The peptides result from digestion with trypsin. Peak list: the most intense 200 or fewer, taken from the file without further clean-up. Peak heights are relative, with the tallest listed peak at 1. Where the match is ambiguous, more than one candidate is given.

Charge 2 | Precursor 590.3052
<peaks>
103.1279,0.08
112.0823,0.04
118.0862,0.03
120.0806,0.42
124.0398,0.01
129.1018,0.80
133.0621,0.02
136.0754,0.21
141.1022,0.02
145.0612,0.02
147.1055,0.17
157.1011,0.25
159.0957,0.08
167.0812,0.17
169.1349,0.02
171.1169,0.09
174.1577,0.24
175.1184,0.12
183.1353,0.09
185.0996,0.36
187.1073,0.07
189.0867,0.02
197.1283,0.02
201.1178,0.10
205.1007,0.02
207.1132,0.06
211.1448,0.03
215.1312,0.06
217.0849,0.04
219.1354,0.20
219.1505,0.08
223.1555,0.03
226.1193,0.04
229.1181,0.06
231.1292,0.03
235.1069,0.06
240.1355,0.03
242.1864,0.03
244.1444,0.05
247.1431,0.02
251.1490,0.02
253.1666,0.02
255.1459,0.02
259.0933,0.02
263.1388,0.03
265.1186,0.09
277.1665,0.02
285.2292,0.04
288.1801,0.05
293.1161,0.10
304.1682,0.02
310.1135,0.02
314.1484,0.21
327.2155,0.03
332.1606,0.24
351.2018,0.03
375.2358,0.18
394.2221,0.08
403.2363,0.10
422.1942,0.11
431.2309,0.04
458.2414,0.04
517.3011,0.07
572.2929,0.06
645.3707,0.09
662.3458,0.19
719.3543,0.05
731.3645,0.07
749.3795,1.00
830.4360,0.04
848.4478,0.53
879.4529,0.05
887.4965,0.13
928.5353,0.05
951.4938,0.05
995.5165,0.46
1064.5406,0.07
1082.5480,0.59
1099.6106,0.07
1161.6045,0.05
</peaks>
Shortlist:
1. PSFVSATDSLR (0.99)
Formula: C51H82N14O18; Monoisotopic mass: 1178.5932 Da; Precursor mass error: +2.3 ppm; Bonds covered: 7 of 10
What each peak is: F immonium (120.0806) | b2-H2O+ (167.0812) | y1+ (175.1184) | VS internal (187.1073) | SF-CO internal (207.1132) | FV-CO internal (219.1505) | SF internal (235.1069) | FV internal (247.1431) | a3+ (304.1682) | b3-H2O+ (314.1484) | b3+ (332.1606) | y3+ (375.2358) | a4+ (403.2363) | b4+ (431.2309) | y6+ (662.3458) | y7-H2O+ (731.3645) | y7+ (749.3795) | y8-H2O+ (830.4360) | y8+ (848.4478) | y9+ (995.5165) | y10-H2O+ (1064.5406) | y10+ (1082.5480)